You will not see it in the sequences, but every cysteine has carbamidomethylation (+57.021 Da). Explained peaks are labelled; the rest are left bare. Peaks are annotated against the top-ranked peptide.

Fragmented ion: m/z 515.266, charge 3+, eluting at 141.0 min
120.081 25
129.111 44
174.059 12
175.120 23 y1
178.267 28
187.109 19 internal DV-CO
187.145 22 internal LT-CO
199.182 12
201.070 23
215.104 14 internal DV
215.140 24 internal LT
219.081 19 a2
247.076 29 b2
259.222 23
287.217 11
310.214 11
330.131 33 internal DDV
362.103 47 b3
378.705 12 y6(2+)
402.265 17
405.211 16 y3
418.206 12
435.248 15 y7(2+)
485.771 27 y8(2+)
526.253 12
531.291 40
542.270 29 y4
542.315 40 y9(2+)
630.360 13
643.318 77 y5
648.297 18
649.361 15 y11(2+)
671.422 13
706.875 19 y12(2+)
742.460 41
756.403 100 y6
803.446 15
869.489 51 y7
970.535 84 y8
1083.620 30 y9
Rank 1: MDDVLTILTHTER [99%]
Theoretical neutral mass: 1542.7712 Da
Matched intensity: 67%
Cleavages seen: 11 of 12
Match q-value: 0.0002
Source protein: Probable 4-hydroxybenzoyl-CoA thioesterase protein (RHE_CH03467, Q2K4L3)
Observed mass: 1542.776 Da
Order not fixed by the main ion series: T11-E12

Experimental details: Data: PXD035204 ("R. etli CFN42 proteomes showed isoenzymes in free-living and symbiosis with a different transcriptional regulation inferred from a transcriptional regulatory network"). The sample under study is from Rhizobium etli CFN 42. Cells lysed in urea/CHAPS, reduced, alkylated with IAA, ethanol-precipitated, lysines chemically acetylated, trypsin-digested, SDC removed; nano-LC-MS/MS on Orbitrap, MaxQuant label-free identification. Sample conditions: strain: CFN42; material: bacteroids from root nodules; setting: symbiosis with Phaseolus vulgaris; time: 18 days post-inoculation. Proteins were cut into peptides with trypsin. The instrument in this experiment was LTQ; ions were fragmented by HCD.